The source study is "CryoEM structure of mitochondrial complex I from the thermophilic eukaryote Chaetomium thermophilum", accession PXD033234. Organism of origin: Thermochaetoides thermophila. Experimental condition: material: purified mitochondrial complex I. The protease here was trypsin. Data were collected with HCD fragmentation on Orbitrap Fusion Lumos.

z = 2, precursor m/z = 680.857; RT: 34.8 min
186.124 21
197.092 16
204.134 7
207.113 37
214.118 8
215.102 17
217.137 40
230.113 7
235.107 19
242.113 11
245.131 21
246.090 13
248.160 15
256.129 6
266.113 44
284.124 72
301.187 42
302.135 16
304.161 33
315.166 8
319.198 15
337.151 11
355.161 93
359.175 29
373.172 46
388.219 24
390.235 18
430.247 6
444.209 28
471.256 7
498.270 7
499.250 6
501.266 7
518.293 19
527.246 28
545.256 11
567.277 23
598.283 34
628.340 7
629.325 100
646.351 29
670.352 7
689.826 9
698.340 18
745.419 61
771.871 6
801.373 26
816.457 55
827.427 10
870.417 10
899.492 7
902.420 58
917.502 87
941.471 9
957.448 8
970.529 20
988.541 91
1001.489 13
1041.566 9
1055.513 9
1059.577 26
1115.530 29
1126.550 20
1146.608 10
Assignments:
ion	m/z
y6-NH3	629.325
b4-H2O	355.161
y10	988.541
y9	917.502
b3-H2O	284.124
y7	745.419
y8	816.457
b4	373.172
y3-H2O	301.187
b7-H2O	598.283
y6	646.351
b5	444.209
b6-H2O	527.246
y11	1059.577
y10-H2O	970.529
y5	518.293
y4	390.235
b2	215.102
b2-H2O	197.092
b3	302.135
y3	319.198
y2	248.160
b6	545.256
y12	1146.608
y11-H2O	1041.566
internal-AATA	315.166
y6-H2O	628.340
internal-SAA	230.113
y5-NH3	501.266
y9-H2O	899.492
Call: (+42.01)-ATSAATAVQQAATK
ID confidence: 99%
Explained intensity: 62%
Bonds covered: 11 of 13
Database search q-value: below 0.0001
From protein: Large ribosomal subunit protein uL23m (CTHT_0033240, G0S5K1)
Position in protein: 2-15
Observed mass: 1359.699 Da
Apparently also in the isolation window: IMNVTGDPIDER (2+, m/z 680.33): b2 245.131, y2 304.161, b3 359.175, y7 801.373, y8 902.420, b9 941.471, y9 1001.489, y10 1115.530